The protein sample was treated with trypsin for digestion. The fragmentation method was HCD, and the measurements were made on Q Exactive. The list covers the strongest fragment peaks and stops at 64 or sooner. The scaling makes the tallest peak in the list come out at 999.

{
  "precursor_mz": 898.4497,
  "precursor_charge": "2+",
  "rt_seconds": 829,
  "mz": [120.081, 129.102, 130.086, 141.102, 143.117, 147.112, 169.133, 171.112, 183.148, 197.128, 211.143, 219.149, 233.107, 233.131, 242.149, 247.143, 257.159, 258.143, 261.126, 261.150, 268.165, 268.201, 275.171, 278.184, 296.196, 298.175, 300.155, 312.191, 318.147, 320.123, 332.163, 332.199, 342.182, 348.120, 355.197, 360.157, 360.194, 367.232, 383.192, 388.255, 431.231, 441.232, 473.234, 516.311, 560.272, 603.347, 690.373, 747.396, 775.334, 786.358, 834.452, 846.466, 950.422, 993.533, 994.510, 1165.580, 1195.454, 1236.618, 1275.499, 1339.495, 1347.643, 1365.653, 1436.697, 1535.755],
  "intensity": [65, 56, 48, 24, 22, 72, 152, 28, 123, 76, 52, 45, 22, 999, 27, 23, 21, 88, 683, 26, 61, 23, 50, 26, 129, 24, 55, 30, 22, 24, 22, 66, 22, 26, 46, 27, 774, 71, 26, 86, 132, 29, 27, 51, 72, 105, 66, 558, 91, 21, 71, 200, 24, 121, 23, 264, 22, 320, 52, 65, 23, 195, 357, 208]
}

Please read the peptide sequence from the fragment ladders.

Precursor m/z 898.4497, charge 2+, neutral mass 1794.885 Da.

The y-ion series, read from the C-terminus, with a start of 19.018 (water plus a proton):
y1 147.112: +128.094 = K
y2 275.171: +128.059 = Q
y3 388.255: +113.084 = L/I
y4 516.311: +128.056 = Q
y5 603.347: +87.036 = S
y6 690.373: +87.026 = S
y7 747.396: +57.023 = G
y8 846.466: +99.070 = V
y9 993.533: +147.067 = F
y10 1165.580: +172.047 = D(+57.02)
y11 1236.618: +71.038 = A
y12 1365.653: +129.035 = E
y13 1436.697: +71.044 = A
y14 1535.755: +99.058 = V
How far from the last y ion to MH+? 260.14 = a gap that fits F + L/I, or L/I + M(+15.99) (order open)

The b ions, taken from the N-terminus, build up from a proton (1.007):
b2 261.126: +260.119 = a gap that fits L/I + M(+15.99), or P + Y (order open)
b3 360.194: +99.068 = V
b4 431.231: +71.037 = A
b5 560.272: +129.041 = E
b ion 950.422: +390.150 = an open gap

Combined: [260.119 Da]VAEAD[+57.0215]FVGSSQLQK. These steps give only the mass of each gap. I and L are not distinguished.

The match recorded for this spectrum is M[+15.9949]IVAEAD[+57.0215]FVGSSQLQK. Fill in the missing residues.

Gap 260.119 -> M[+15.9949]I (260.119)
Its calculated mass is 1794.882 Da, and the precursor gives 1794.885.

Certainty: probable, 90%
Fragment ions: {"imm. F": 120.081, "y1-H2O": 129.102, "y1-NH3": 130.086, "int VA-CO": 143.117, "y1": 147.112, "int VA": 171.112, "b2-CH4SO": 197.128, "int FV-CO": 219.149, "a2": 233.131, "int QL": 242.149, "int FV": 247.143, "y2-H2O": 257.159, "y2-NH3": 258.143, "b2": 261.126, "y2": 275.171, "b3-CH4SO": 296.196, "int VAE": 300.155, "int D[+57.0215]F": 320.123, "a3": 332.199, "b3-H2O": 342.182, "b3": 360.194, "b4-CH4SO": 367.232, "y3": 388.255, "b4": 431.231, "y4": 516.311, "b5": 560.272, "y5": 603.347, "y6": 690.373, "y7": 747.396, "y8": 846.466, "b8": 950.422, "y9": 993.533, "y10": 1165.580, "y11": 1236.618, "y12-H2O": 1347.643, "y12": 1365.653, "y13": 1436.697, "y14": 1535.755}